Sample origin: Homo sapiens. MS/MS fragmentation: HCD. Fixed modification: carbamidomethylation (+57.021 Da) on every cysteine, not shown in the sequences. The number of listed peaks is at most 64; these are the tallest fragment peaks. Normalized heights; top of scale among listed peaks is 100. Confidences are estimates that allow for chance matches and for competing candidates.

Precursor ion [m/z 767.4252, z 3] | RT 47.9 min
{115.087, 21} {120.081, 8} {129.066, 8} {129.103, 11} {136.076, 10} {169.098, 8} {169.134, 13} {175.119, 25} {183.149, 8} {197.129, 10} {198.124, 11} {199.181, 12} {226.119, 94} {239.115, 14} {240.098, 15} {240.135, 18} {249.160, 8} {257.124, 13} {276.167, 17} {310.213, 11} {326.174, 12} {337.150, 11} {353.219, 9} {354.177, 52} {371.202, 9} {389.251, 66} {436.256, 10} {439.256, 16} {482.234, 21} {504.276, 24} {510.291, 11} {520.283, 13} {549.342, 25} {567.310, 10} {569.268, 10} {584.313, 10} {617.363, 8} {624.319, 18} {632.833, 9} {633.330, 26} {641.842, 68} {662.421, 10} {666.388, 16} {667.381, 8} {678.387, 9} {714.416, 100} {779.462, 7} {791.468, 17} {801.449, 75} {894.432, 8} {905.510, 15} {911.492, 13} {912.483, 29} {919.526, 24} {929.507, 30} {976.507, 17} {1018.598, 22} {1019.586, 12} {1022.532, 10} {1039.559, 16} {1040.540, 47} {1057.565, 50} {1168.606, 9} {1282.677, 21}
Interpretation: LPAAPVLEAGVPQQQSPLDLTR
Assignment confidence: confident, 99%
Modified residues: none
Molecular formula: C102H170N28O32
Precursor mass error: +0.1 ppm
Intensity explained: 81%
Bonds covered: 15 of 21
Source protein: Tumor necrosis factor receptor superfamily member 3 (LTBR, P36941)
Position in protein: 308-329
Taxon: Homo sapiens
Marked peaks:
{115.087, 21}(unknown) {120.081, 8}(unknown) {129.066, 8}(int. AG) {129.103, 11}(unknown) {136.076, 10}(unknown) {169.098, 8}(int. PA) {169.134, 13}(int. PV-CO) {175.119, 25}(y1) {183.149, 8}(a2) {197.129, 10}(int. PV) {198.124, 11}(int. PQ-CO) {199.181, 12}(unknown) {226.119, 94}(int. PQ) {239.115, 14}(unknown) {240.098, 15}(unknown) {240.135, 18}(int. PAA) {249.160, 8}(unknown) {257.124, 13}(int. QQ) {276.167, 17}(y2) {310.213, 11}(int. PVL) {326.174, 12}(int. PLD) {337.150, 11}(unknown) {353.219, 9}(b4) {354.177, 52}(int. PQQ) {371.202, 9}(unknown) {389.251, 66}(y3) {436.256, 10}(int. PAAPV) {439.256, 16}(int. PVLE) {482.234, 21}(int. PQQQ) {504.276, 24}(y4) {510.291, 11}(int. PVLEA) {520.283, 13}(y9-H2O^2) {549.342, 25}(b6) {567.310, 10}(unknown) {569.268, 10}(int. PQQQS) {584.313, 10}(y10-H2O^2) {617.363, 8}(y5) {624.319, 18}(unknown) {632.833, 9}(y11-H2O^2) {633.330, 26}(y11-NH3^2) {641.842, 68}(y11^2) {662.421, 10}(b7) {666.388, 16}(unknown) {667.381, 8}(unknown) {678.387, 9}(unknown) {714.416, 100}(y6) {779.462, 7}(unknown) {791.468, 17}(b8) {801.449, 75}(y7) {894.432, 8}(unknown) {905.510, 15}(unknown) {911.492, 13}(y8-H2O) {912.483, 29}(y8-NH3) {919.526, 24}(b10) {929.507, 30}(y8) {976.507, 17}(unknown) {1018.598, 22}(b11) {1019.586, 12}(unknown) {1022.532, 10}(unknown) {1039.559, 16}(y9-H2O) {1040.540, 47}(y9-NH3) {1057.565, 50}(y9) {1168.606, 9}(y10-NH3) {1282.677, 21}(y11)